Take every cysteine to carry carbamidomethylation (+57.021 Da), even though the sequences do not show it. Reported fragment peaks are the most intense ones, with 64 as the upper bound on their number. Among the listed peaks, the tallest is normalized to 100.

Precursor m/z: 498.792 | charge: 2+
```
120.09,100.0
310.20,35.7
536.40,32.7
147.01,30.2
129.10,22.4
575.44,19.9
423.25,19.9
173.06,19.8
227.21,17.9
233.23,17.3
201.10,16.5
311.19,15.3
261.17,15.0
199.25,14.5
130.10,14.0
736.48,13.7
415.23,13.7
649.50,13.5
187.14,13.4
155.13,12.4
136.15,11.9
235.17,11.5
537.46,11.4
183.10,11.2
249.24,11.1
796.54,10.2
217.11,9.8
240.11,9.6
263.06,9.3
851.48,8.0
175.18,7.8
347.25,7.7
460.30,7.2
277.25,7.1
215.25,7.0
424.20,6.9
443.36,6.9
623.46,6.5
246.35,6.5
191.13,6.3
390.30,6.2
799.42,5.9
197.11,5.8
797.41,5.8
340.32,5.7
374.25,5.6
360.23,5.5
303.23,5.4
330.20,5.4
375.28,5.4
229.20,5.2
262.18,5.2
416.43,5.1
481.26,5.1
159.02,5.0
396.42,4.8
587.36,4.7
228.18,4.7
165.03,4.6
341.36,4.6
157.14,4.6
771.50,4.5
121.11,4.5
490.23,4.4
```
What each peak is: 147.01 y1 +K, 310.20 y2 +Y, 423.25 y3 +L, 536.40 y4 +I, 649.50 y5 +I, 796.54 y6 +F, 201.10 b2 +EA, 129.10 y1-18, 183.10 b2-18, 330.20 b3-18, 173.06 a2, 120.09 imm. F, 136.15 imm. Y, 424.20 y3 iso1, 537.46 y4 iso1, 797.41 y6 iso1
Rank 1: EAFIILYK [secure]
Calculated mass: 995.5692 Da
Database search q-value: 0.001
Protein match: Valine--tRNA ligase (valS, P57447)
Protein positions: 154-161
Neutral mass: 995.569 Da
Residues whose order the peaks leave open: E1-A2

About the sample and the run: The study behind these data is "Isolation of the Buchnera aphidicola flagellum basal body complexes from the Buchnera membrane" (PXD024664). The sample comes from Buchnera aphidicola str. APS (Acyrthosiphon pisum). Experimental condition: strain: APS (symbiont of Acyrthosiphon pisum); material: Buchnera cells isolated from pea aphids; host: Acyrthosiphon pisum line LSR1, 4th instar. For digestion, trypsin was used. What were the spectra measured on? Orbitrap Fusion. MS2 resolution: low (0.5 m/z tolerance).